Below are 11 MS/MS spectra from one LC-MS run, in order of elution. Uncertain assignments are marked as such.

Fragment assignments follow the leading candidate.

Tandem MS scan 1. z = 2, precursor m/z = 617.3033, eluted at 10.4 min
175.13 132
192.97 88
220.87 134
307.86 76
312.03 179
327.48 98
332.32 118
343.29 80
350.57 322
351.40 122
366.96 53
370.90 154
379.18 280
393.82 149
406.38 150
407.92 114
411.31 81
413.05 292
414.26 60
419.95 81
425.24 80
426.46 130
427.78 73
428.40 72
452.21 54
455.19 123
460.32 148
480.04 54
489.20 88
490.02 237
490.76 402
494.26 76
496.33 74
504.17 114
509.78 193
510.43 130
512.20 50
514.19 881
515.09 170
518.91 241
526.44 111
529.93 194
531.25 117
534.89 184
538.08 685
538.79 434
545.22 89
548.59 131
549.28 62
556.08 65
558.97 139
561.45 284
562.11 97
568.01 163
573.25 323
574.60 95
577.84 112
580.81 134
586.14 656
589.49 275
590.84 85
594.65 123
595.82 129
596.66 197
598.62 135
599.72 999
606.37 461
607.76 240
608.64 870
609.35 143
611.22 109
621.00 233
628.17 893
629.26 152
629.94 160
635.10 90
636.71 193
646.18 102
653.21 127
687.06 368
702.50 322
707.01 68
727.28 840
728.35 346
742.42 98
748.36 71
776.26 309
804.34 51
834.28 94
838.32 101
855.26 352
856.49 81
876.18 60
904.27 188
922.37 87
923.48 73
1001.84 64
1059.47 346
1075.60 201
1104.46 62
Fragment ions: y1 = 175.13 | y2 = 312.03 | b4 = 379.18 | y3 = 413.05 | y7^2+ = 428.40 | b5-H2O = 489.20 | b5-NH3 = 490.02 | y4-H2O = 496.33 | y8^2+ = 509.78 | y4 = 514.19 | y4 13C = 515.09 | y9^2+ = 538.08 | b6 = 606.37 | prec-H2O^2+ = 608.64 | y5-NH3 = 611.22 | y5 = 628.17 | y5 13C = 629.26 | y6 = 727.28 | y6 13C = 728.35 | b8-NH3 = 804.34 | y7-NH3 = 838.32 | y7 = 855.26 | b9-H2O = 904.27 | b9 = 922.37 | b10 = 1059.47 | y9 = 1075.60
Sequences that fit:
1) SAGYQVNTTHR (99%)
Modified residues: none
Chemical formula: C51H80N18O18
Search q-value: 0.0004
Protein: UPF0042 nucleotide-binding protein (C8U37_106123, A0A2T5IME8)
Location: 274-284
Residues the ladder does not order: S1-A2

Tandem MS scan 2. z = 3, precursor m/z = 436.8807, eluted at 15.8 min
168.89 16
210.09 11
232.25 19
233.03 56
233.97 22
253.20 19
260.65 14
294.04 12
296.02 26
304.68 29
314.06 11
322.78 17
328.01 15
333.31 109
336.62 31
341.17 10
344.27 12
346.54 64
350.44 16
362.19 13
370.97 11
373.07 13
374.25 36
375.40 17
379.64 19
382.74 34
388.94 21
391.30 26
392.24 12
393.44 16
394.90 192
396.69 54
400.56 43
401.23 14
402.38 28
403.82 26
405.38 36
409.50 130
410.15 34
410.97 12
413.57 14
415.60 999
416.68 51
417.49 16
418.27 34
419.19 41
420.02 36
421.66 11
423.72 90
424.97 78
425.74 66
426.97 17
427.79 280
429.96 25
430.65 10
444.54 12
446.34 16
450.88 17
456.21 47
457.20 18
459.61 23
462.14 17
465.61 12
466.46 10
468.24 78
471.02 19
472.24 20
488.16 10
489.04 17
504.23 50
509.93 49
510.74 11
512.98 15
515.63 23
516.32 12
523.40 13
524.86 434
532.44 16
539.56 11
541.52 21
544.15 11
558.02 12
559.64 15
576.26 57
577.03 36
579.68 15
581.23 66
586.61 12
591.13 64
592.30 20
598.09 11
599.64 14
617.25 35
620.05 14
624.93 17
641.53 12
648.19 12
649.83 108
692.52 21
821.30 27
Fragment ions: b3 = 374.25 | y8^2+ = 468.24 | y4 = 504.23 | y9^2+ = 524.86 | b5 = 617.25 | y7 = 821.30
Sequences that fit:
1) M[Oxidation]ILNETSYHGK (99%)
Modified residues: oxidation on M1
Chemical formula: C56H89N15O19S
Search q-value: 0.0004
Protein: Lactaldehyde reductase (C8U37_110110, A0A2T5IK45)
Location: 5-15
Residues the ladder does not order: M1-I2, T6-S7, Y8-K11

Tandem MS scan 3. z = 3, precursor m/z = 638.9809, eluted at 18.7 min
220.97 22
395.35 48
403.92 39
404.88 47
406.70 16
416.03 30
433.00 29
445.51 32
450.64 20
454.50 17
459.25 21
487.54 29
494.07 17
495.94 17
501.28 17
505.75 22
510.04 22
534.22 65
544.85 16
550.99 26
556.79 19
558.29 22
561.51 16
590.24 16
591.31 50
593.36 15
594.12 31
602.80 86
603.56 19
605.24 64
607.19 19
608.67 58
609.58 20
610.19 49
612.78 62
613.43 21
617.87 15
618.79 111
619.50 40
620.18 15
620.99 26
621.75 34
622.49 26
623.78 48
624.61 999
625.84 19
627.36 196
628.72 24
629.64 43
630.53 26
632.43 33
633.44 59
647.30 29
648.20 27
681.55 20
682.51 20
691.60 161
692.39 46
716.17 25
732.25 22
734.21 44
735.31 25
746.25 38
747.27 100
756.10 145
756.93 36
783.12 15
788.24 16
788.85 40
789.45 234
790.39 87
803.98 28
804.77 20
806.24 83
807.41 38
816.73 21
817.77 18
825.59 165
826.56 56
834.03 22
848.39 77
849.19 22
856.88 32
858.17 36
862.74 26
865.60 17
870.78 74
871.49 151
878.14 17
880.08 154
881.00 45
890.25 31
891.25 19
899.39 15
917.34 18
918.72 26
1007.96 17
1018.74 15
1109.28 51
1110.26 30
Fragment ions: y9^2+ = 591.31 | y11^2+ = 691.60 | b6 = 734.21 | b6 13C = 735.31 | y12-NH3^2+ or y12-H2O^2+ = 747.27 | y12^2+ = 756.10 | y6-NH3 = 789.45 | y6-NH3 13C = 790.39 | y6 = 806.24 | y6 13C = 807.41 | b7 = 848.39 | b9 = 1109.28 | b9 13C = 1110.26
Sequences that fit:
1) TFRELSNC[Carbamidomethyl]TPSQYRR (99%)
Modified residues: carbamidomethylation on C8
Chemical formula: C80H127N27O26S
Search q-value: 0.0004
Protein: Helix-turn-helix protein (C8U37_104135, A0A2T5INV2)
Location: 252-266
Residues the ladder does not order: T1-R3, L5-S6, C8-T9, P10-R15

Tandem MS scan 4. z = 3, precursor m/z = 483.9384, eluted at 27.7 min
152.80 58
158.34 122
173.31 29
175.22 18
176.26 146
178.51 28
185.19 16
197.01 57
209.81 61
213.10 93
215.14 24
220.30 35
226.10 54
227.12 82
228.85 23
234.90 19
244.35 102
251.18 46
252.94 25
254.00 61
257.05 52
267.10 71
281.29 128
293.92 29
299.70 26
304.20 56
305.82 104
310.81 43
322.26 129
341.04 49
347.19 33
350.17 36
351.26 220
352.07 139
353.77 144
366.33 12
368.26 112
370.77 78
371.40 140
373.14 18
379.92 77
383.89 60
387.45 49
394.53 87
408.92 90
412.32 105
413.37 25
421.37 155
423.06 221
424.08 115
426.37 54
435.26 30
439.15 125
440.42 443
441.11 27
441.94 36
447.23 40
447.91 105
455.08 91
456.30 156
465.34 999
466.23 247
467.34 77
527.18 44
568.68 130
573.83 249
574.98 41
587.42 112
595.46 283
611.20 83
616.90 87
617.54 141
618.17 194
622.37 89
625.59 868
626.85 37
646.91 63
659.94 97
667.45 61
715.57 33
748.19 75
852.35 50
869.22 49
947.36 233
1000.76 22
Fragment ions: none made
Sequences that fit: unknown

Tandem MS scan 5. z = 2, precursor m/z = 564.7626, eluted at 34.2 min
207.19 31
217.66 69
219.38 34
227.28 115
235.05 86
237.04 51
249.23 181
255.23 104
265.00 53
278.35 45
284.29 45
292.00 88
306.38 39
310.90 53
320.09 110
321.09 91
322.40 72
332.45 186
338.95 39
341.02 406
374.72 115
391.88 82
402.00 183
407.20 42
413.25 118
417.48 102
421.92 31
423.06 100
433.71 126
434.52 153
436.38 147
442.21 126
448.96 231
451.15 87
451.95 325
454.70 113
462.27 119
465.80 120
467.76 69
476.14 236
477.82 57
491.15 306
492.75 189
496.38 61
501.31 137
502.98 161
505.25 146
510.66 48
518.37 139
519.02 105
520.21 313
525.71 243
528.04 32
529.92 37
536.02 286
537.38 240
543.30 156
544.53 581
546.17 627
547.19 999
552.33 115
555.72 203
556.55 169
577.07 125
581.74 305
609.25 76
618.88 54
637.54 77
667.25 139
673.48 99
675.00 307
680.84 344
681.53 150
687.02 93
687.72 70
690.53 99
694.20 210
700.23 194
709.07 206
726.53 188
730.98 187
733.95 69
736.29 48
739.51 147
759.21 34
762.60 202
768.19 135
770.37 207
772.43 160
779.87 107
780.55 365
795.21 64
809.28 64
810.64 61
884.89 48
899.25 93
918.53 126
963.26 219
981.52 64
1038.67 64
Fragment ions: none made
Sequences that fit: no confident match

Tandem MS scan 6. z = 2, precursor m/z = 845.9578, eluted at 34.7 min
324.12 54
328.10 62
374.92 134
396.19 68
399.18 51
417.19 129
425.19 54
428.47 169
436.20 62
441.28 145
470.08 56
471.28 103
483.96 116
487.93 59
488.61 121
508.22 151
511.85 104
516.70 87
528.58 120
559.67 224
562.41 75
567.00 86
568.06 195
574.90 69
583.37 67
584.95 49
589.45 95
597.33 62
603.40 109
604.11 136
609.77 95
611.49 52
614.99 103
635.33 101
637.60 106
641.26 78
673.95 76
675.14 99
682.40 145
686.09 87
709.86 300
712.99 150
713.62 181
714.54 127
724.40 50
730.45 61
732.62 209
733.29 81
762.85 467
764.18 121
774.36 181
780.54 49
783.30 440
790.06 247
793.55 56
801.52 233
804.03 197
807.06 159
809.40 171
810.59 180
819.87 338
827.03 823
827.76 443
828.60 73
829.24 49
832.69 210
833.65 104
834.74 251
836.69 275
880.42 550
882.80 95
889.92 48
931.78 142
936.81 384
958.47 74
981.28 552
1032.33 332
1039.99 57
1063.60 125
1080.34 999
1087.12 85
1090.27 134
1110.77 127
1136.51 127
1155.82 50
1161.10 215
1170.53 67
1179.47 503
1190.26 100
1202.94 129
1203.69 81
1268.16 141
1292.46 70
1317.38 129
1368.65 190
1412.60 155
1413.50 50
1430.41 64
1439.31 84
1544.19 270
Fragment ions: b3-H2O = 324.12 | b4 = 399.18 | y4-H2O = 470.08 | a6 = 583.37 | b6 = 611.49 | b8-H2O = 793.55 | prec-H2O^2+ = 836.69 | y7 = 880.42 | y8 = 981.28 | y9 = 1080.34 | y10 = 1179.47 | b11 = 1203.69 | y11 = 1292.46 | b12 = 1317.38 | b13-H2O = 1412.60
Sequences that fit:
1) LIDGIVVTNDYNLNK (99%)
Modified residues: none
Chemical formula: C75H123N19O25
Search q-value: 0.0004
Protein: Uncharacterized protein YacL (C8U37_11172, A0A2T5IJJ4)
Location: 256-270
Residues the ladder does not order: L1-G4, N9-Y11, L13-K15

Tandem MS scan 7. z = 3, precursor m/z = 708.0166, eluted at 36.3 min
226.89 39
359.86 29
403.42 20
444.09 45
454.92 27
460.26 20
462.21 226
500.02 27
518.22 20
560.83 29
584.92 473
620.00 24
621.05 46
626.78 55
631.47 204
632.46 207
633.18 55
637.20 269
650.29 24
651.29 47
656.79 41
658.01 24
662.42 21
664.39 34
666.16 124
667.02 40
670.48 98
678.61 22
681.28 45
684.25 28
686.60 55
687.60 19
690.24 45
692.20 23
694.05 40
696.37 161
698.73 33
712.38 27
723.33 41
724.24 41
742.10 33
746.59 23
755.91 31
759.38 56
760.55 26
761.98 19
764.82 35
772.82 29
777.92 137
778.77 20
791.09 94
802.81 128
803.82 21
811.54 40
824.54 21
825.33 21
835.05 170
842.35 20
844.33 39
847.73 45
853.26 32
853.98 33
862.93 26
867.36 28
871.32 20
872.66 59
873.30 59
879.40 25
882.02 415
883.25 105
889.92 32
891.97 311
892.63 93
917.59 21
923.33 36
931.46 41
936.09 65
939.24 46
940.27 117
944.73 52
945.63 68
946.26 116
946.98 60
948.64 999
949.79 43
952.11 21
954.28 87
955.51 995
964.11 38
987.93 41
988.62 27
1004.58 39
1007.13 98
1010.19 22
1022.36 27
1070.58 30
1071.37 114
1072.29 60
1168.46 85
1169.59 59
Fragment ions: b5 = 518.22 | y9^2+ = 584.92 | y16^3+ = 637.20 | y10^2+ = 666.16 | y17^3+ = 670.48 | b8 = 791.09 | y13^2+ = 802.81 | y15^2+ = 882.02 | y16-H2O^2+ = 946.26 | b9 = 954.28 | y16^2+ = 955.51 | y8 = 1071.37 | y8 13C = 1072.29 | y9 = 1168.46 | y9 13C = 1169.59
Sequences that fit:
1) LVM[Oxidation]GTSADYPPYEWHLVK (99%)
Modified residues: oxidation on M3
Chemical formula: C99H144N22O28S
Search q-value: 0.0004
Protein: Amino acid ABC transporter substrate-binding protein (PAAT family) (C8U37_11459, A0A2T5IHJ0)
Location: 52-69
Residues the ladder does not order: G4-T5, S6-D8, P11-K18

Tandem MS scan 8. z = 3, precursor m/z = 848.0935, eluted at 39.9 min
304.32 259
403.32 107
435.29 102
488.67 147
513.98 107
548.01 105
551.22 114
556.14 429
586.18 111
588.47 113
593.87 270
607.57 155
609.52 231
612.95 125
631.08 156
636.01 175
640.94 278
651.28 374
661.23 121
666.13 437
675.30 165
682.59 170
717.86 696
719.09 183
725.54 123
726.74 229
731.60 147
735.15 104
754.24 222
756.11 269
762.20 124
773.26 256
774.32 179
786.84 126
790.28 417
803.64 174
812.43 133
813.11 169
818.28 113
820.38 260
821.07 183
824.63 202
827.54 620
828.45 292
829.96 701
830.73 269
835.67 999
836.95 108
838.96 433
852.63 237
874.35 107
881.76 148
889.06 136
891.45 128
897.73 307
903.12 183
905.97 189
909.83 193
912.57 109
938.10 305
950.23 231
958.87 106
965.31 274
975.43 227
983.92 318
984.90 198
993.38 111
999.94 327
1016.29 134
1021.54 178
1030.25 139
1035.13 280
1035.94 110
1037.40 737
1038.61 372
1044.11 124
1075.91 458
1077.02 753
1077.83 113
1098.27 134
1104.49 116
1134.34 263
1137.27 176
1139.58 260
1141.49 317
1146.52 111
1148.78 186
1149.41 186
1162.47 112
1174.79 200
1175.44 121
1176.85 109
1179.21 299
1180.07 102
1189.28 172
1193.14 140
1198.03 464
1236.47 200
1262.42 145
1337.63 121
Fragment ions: b5 = 548.01 | y4 = 556.14 | b13-H2O^2+ or y19^3+ = 666.13 | b13^2+ = 675.30 | y14^2+ = 731.60 | b15^2+ = 754.24 | y6 = 790.28 | y7 = 891.45 | b19^2+ = 912.57 | y9 = 1035.13 | y9 13C = 1035.94 | b21^2+ = 1075.91 | b22^2+ = 1148.78 | b11 = 1179.21 | b11 13C = 1180.07 | b12 = 1236.47
Sequences that fit:
1) AAEYIKDGMTVGLGTGSTAYYFVK (90%)
Modified residues: none
Chemical formula: C116H176N26O36S
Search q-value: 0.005
Protein: Ribose-5-phosphate isomerase A (rpiA, A0A2T5IMT2)
Location: 11-34
Residues the ladder does not order: A1-I5, K6-T10, G14-T15, G16-S17, V23-K24

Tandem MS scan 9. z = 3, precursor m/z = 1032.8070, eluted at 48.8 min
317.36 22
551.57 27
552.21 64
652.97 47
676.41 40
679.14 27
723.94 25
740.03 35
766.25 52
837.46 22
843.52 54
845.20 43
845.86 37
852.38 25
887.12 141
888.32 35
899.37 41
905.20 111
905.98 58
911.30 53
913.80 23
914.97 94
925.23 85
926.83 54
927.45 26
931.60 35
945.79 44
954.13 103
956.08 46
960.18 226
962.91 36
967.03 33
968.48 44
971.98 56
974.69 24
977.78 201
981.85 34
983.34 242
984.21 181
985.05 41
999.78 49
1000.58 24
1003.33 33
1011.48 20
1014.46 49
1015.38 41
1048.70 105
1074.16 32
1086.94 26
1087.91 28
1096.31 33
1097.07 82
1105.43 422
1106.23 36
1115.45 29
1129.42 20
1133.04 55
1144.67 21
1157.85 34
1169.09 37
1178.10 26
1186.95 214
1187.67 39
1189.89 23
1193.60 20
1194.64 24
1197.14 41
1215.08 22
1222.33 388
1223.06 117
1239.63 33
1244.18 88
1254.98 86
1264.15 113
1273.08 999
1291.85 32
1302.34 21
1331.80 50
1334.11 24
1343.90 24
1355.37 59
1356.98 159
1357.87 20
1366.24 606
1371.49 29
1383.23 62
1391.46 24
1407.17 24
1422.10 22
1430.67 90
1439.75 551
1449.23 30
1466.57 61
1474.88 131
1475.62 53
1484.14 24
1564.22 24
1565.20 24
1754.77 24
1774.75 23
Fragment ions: y4 = 552.21 | y5 = 652.97 | b13^2+ = 766.25 | b15^2+ = 845.20 | y7 = 887.12 | b16^2+ = 926.83 | b24^3+ or y24-H2O^3+ = 960.18 | y16^2+ = 983.34 | b18^2+ = 1048.70 | b19-NH3^2+ = 1097.07 | b19^2+ = 1105.43 | y9 = 1129.42 | b20^2+ = 1186.95 | b21^2+ = 1222.33 | y10 = 1244.18 | b22^2+ = 1273.08 | b23-H2O^2+ = 1356.98 | b23^2+ = 1366.24 | b24-H2O^2+ = 1430.67 | b24^2+ = 1439.75 | b25^2+ or y25-H2O^2+ = 1474.88 | y25^2+ = 1484.14
Sequences that fit:
1) EAIDKALNEM[Oxidation]REDGTYDEIYATWFAE (99%)
Modified residues: oxidation on M10
Chemical formula: C136H198N32O49S
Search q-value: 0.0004
Protein: Amino acid ABC transporter substrate-binding protein (PAAT family) (C8U37_101157, A0A2T5IR72)
Location: 240-265
Residues the ladder does not order: A2-M10, R11-D13, G14-T15, A25-E26

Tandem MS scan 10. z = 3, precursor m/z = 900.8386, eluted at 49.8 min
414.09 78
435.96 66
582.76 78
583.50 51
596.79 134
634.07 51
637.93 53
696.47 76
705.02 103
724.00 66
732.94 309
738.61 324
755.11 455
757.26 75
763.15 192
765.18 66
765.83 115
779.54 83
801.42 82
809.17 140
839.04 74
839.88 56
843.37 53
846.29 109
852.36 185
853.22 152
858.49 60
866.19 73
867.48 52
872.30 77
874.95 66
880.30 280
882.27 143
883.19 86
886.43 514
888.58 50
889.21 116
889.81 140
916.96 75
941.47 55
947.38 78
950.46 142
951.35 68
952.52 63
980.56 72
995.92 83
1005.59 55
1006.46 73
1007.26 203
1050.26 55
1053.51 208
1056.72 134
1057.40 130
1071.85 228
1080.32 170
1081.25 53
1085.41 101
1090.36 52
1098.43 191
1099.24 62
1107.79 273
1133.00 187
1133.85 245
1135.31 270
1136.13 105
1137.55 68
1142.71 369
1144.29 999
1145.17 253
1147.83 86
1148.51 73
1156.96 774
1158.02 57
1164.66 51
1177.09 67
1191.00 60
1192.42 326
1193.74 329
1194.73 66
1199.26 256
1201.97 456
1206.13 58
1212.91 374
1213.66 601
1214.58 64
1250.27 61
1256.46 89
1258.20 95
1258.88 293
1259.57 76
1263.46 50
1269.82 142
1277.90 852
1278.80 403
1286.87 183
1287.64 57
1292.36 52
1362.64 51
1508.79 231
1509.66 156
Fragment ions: none made
Sequences that fit: no reliable match

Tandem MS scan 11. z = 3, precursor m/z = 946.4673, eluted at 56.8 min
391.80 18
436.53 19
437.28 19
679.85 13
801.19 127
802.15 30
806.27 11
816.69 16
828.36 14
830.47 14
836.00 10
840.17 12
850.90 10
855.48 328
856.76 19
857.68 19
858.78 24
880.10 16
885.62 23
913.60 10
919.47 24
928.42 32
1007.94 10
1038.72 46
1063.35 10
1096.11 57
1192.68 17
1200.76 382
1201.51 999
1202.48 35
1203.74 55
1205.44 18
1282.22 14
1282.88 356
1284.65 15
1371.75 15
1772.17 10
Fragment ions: y21^3+ = 801.19 | y22^3+ = 855.48 | y18^2+ = 1038.72 | y21^2+ = 1201.51 | y22^2+ or b22^2+ = 1282.88
Sequences that fit:
1) SWYPIDSIDEEILSSIDEDEVKVR (60%)

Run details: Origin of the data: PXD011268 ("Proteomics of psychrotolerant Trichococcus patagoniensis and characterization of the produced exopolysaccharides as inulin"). The sample material stems from Trichococcus patagoniensis. Experimental condition: strain: DSM 18806T; material: cells; treatment: growth at 30 °C; extract: French press lysate, in-gel tryptic digest; fraction: gel slice c. Cleavage enzyme: trypsin. Run on LTQ Orbitrap, fragmented with CID. Fragment tolerance: 0.5 m/z.